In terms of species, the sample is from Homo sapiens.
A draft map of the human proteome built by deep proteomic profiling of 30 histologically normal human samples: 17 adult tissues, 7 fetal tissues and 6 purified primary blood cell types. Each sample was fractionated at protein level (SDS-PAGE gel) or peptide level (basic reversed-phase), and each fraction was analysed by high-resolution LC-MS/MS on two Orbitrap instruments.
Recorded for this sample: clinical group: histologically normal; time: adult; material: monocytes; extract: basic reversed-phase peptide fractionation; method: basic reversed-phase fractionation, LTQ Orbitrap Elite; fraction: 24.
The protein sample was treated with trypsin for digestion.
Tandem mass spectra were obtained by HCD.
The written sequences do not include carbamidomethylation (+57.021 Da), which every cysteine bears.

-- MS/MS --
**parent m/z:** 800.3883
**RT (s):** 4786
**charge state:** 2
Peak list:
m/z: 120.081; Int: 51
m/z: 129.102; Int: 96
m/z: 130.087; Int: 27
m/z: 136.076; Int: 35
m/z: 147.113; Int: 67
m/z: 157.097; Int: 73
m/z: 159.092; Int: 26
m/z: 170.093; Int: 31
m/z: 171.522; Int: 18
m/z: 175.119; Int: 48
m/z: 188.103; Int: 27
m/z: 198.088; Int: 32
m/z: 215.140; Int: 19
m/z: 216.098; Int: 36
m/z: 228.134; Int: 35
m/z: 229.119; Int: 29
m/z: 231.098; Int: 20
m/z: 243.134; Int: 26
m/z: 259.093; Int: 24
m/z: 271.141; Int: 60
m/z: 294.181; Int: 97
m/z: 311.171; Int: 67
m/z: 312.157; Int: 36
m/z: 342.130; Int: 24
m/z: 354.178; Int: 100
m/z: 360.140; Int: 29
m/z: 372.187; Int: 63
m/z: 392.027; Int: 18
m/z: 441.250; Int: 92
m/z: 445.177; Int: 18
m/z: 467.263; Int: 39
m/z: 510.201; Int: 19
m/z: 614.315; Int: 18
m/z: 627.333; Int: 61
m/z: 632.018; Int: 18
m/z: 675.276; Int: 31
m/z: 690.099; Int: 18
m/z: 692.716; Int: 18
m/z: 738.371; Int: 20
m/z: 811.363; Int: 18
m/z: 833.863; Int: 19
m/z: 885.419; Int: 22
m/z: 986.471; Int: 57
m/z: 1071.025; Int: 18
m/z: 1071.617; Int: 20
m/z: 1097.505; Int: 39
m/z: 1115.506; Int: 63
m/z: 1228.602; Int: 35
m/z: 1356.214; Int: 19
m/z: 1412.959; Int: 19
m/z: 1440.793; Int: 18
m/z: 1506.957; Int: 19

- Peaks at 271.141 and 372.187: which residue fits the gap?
  Peak-to-peak difference 101.046; matches threonine (T), residue mass 101.048.

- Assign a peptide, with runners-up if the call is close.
  [+43.0058]-LNTLETEEWFFK
Confidence in the match: 0.99

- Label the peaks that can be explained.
  120.081 is Imm-F; 129.102 is a1; 130.087 is y1-NH3; 147.113 is y1; 157.097 is b1; 159.092 is Imm-W; 188.103 is int NT-CO; 198.088 is int NT-H2O; 215.140 is int TL; 216.098 is int NT; 231.098 is int ET; 243.134 is int LE; 259.093 is int EE; 271.141 is b2; 294.181 is y2; 342.130 is int ETE-H2O; 354.178 is b3-H2O; 360.140 is int ETE; 372.187 is b3; 441.250 is y3; 467.263 is b4-H2O; 614.315 is b5; 627.333 is y4; 738.371 is y5-H2O; 885.419 is y6; 986.471 is y7; 1097.505 is y8-H2O; 1115.506 is y8; 1228.602 is y9

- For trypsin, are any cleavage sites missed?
  Count: 0.

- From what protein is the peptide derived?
  Tyrosine-protein kinase Lyn (LYN, P07948), residues 121 to 132.